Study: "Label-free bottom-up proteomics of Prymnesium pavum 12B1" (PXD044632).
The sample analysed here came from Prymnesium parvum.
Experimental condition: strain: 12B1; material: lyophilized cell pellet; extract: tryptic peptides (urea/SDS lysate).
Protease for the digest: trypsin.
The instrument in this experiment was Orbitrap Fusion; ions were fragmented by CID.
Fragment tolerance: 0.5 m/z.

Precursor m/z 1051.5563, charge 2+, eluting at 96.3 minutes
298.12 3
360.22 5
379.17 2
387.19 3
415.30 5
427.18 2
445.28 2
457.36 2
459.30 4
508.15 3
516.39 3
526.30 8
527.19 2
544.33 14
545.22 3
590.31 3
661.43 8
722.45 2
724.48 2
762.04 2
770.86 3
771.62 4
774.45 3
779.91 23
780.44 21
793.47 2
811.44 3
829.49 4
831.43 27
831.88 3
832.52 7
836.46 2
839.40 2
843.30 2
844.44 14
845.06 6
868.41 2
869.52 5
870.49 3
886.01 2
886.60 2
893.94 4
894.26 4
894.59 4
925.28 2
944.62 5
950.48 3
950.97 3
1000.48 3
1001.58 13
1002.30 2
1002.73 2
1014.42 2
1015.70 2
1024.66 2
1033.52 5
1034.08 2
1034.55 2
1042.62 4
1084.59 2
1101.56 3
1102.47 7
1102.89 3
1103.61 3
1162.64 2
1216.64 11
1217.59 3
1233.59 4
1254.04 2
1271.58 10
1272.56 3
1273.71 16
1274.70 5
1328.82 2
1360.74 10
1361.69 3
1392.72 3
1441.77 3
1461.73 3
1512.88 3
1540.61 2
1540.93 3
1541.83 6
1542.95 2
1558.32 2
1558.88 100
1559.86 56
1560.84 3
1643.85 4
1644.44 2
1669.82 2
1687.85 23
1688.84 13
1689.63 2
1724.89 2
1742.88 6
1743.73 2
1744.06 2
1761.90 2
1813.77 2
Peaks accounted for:
| m/z | ion |
|---|---|
| 360.22 | y4 |
| 459.30 | y5 +V |
| 590.31 | y6 +M |
| 661.43 | y7 +A |
| 774.45 | y8 +L |
| 831.43 | y9 +G |
| 944.62 | y10 +I |
| 1001.58 | y11 +G |
| 1216.64 | y13 +NT |
| 1273.71 | y14 +G |
| 1360.74 | y15 +S |
| 1461.73 | y16 +T |
| 1558.88 | y17 +P |
| 779.91 | y17 2+ |
| 1687.85 | y18 +E |
| 844.44 | y18 2+ |
| 893.94 | y19 2+ +V |
| 950.48 | y20 2+ +L |
| 415.30 | b4 |
| 544.33 | b5 +E |
| 829.49 | b8 +PTS |
| 1000.48 | b10 +GN |
| 1101.56 | b11 +T |
| 1271.58 | b13 +GI |
| 1441.77 | b15 +GL |
| 1512.88 | b16 +A |
| 1643.85 | b17 +M |
| 1742.88 | b18 +V |
| 1541.83 | y17-NH3 |
| 1669.82 | y18-H2O |
| 298.12 | b3-H2O |
| 526.30 | b5-H2O |
| 811.44 | b8-H2O |
| 868.41 | b9-H2O |
| 1724.89 | b18-H2O |
| 387.19 | a4 |
| 516.39 | a5 |
| 1042.62 | precursor-H2O 2+ |
| 527.19 | b5-H2O M+1 |
| 545.22 | b5 M+1 |
| 1217.59 | y13 M+1 |
| 1272.56 | b13 M+1 |
| 1274.70 | y14 M+1 |
| 1361.69 | y15 M+1 |
| 1542.95 | y17-NH3 M+1 |
| 1559.86 | y17 M+1 |
| 1688.84 | y18 M+1 |
| 1743.73 | b18 M+1 |
Leading candidate: TTLVEPTSGNTGIGLAMVAAAK, 99%
Chemical formula: C90H156N24O31S | Calculated mass: 2101.1089 Da | Mass error: -5.2 ppm | Bonds covered: 17 of 21 | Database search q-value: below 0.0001 | Protein's organism: Prymnesium parvum | Observed mass: 2101.098 Da